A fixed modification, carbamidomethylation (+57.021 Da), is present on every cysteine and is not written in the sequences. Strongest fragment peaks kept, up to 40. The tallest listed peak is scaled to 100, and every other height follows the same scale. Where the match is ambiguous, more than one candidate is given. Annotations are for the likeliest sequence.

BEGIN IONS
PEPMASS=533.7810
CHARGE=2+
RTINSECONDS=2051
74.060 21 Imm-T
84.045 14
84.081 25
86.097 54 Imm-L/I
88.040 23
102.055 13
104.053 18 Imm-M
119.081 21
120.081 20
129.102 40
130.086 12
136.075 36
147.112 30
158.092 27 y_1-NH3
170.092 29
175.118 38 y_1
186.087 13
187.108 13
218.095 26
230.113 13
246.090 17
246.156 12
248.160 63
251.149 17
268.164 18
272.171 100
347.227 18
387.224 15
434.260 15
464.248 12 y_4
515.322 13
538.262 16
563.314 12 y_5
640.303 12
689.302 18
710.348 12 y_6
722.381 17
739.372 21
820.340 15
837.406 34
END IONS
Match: IGSVM(ox)VTTSR
Estimated confidence: 0.90
PTMs: oxidation on M5; Calculated mass: 1065.5488 Da; Share of listed intensity explained: 21%; Bonds covered: 4 of 9; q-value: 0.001; From protein: Late secretory pathway protein AVL9 homolog (Avl9, Q80U56); Location: 593-602; Residues the ladder does not order: I1-V4, T7-S9

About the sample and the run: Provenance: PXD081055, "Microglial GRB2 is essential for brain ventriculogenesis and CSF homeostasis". Organism of origin: Mus musculus. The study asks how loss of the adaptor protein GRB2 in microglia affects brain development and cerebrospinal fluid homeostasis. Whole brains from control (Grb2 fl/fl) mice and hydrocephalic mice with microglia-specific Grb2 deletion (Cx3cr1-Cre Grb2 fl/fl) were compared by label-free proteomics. Sample conditions: material: whole brain; genotype: microglia-specific Grb2 knockout (Cx3cr1-Cre Grb2 fl/fl); health: hydrocephalus. Protease for the digest: trypsin. The instrument was Q Exactive Plus, and the fragmentation method was HCD.